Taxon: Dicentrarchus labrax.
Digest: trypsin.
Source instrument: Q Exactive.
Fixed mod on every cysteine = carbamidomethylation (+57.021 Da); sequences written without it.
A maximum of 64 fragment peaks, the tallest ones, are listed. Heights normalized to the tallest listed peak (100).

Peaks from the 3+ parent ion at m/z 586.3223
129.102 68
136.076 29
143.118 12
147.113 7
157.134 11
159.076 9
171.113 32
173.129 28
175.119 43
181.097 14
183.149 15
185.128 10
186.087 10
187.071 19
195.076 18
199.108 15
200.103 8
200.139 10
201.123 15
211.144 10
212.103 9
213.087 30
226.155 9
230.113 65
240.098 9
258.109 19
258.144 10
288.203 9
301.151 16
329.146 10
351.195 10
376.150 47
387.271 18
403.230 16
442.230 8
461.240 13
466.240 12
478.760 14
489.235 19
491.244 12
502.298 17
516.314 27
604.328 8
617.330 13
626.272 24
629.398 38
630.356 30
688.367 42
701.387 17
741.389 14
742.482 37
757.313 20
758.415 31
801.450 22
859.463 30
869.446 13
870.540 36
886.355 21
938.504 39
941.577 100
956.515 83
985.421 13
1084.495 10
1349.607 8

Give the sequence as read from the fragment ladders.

The precursor has m/z 586.3223 and charge 3+, which gives a neutral mass of 1755.945 Da.

From the C-terminus, the y series, with water plus one proton (19.018) as its origin:
y1 175.119: +156.101 = R
y2 288.203: +113.084 = L/I
y3 387.271: +99.068 = V
y4 502.298: +115.027 = D
y5 630.356: +128.058 = Q
y6 758.415: +128.059 = Q
y7 859.463: +101.048 = T
y8 956.515: +97.052 = P
From: last y ion; to: whole peptide (MH+); difference: 800.44 = a stretch that the mass alone does not identify

The b series goes from the N-terminus, and its starting value is a proton (1.007):
b2 185.128: +184.121 = a gap that may be A + L/I (this step gives no order)
b 688.367: +503.239 = a stretch that the mass alone does not identify
b 801.450: +113.083 = L/I

What the steps support is {184.121}{503.239}LPTQQDVLR; they leave the rest open. L = Leu or Ile.

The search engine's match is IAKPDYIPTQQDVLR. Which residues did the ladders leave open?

184.121 Da is IA, whose residues add up to 184.121.
503.239 Da is KPDY, whose residues add up to 503.238.
Its calculated mass is 1755.952 Da, and the precursor gives 1755.945.

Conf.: near certain
Fragment matches:
y1: 175.119
y2: 288.203
y3: 387.271
y4: 502.298
y5: 630.356
y6: 758.415
y7: 859.463
y8: 956.515
y8 2+: 478.760
b2: 185.128
b6: 688.367
b7: 801.450
y6-NH3: 741.389
y8-H2O: 938.504
a2: 157.134
PDY internal: 376.150
PDYI internal: 489.235
immonium Y: 136.076
Further peaks fit a co-eluting peptide: LGEAALLQGHHQVVEMCYQR, 4+, precursor 585.54. Ions: b2 171.113, b5 442.230, y3 466.240, y4 626.272, y5 757.313, y6 886.355, y7 985.421, y8 1084.495, y10 1349.607